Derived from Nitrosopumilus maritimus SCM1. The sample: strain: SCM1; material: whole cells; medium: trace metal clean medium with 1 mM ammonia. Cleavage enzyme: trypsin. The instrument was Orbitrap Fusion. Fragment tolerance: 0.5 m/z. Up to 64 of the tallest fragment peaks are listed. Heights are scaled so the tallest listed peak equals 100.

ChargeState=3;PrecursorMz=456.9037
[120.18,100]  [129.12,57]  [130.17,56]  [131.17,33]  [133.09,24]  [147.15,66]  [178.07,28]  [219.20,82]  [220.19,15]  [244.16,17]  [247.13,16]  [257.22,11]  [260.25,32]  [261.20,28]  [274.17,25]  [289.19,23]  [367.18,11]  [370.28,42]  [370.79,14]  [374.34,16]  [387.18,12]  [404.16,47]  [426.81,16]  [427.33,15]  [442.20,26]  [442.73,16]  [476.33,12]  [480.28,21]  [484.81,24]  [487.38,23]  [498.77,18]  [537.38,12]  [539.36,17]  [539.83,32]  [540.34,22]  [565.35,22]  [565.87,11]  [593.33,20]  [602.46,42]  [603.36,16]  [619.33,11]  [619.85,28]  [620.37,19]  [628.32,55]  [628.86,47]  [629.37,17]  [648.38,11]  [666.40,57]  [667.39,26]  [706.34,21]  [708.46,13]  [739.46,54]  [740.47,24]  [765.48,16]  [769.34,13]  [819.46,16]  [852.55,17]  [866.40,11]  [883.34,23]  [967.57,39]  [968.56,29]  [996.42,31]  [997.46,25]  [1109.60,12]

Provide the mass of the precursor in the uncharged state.
In daltons, 1367.689, from (m/z − 1.00728) × 3.

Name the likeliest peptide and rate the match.
  IC[+57.0215]QDIHDNLLK, probability 0.99

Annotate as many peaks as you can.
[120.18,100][?]  [129.12,57][y1-18]  [130.17,56][?]  [131.17,33][?]  [133.09,24][?]  [147.15,66][y1]  [178.07,28][?]  [219.20,82][?]  [220.19,15][?]  [244.16,17][y4^2+]  [247.13,16][?]  [257.22,11][?]  [260.25,32][y2]  [261.20,28][?]  [274.17,25][b2]  [289.19,23][?]  [367.18,11][?]  [370.28,42][y6^2+]  [370.79,14][?]  [374.34,16][?]  [387.18,12][?]  [404.16,47][?]  [426.81,16][y7^2+]  [427.33,15][?]  [442.20,26][?]  [442.73,16][?]  [476.33,12][?]  [480.28,21][?]  [484.81,24][?]  [487.38,23][y4]  [498.77,18][b8^2+]  [537.38,12][?]  [539.36,17][y9-18^2+]  [539.83,32][?]  [540.34,22][?]  [565.35,22][?]  [565.87,11][?]  [593.33,20][?]  [602.46,42][y5]  [603.36,16][y5 isotope]  [619.33,11][?]  [619.85,28][?]  [620.37,19][?]  [628.32,55][y10^2+]  [628.86,47][?]  [629.37,17][?]  [648.38,11][?]  [666.40,57][?]  [667.39,26][?]  [706.34,21][?]  [708.46,13][?]  [739.46,54][y6]  [740.47,24][y6 isotope]  [765.48,16][?]  [769.34,13][?]  [819.46,16][?]  [852.55,17][y7]  [866.40,11][?]  [883.34,23][?]  [967.57,39][y8]  [968.56,29][y8 isotope]  [996.42,31][b8]  [997.46,25][b8 isotope]  [1109.60,12][b9]

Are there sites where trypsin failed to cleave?
Zero.